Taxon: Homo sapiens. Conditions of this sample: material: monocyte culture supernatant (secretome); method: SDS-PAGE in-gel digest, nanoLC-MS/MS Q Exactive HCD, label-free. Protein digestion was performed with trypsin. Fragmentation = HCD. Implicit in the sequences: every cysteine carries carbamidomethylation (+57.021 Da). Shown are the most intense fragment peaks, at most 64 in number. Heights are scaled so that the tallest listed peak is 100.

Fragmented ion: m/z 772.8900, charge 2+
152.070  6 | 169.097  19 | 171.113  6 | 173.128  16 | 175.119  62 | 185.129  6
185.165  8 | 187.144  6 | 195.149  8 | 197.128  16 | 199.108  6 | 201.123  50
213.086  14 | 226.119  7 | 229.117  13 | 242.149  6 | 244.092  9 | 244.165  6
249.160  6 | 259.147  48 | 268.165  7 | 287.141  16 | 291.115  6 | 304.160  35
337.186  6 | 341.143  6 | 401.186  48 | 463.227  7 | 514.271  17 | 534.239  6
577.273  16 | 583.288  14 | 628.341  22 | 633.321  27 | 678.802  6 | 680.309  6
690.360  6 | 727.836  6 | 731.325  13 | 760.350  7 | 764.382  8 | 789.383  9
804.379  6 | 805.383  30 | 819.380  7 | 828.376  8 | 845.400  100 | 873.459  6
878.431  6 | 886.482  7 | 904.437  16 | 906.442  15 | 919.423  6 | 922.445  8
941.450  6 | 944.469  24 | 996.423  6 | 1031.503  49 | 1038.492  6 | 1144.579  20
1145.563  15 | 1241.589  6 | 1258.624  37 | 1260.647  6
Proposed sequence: (+42.01)-MINLSVPDTIDER 0.90
PTMs: acetylation on the N-terminus
Theoretical neutral mass: 1543.7552 Da
Precursor neutral mass: 1543.765 Da
Assigned peaks:
internal LS-CO 173.128
y1 175.119
internal VP 197.128
internal LS 201.123
internal PD 213.086
internal ID 229.117
a2 259.147
b2 287.141
y2 304.160
b3 401.186
b4 514.271
b5-H2O 583.288
y5 633.321
y6-NH3 731.325
parent-NH3++ 764.382
y7-NH3 828.376
y7 845.400
y8 944.469
y9 1031.503
y10 1144.579
y11 1258.624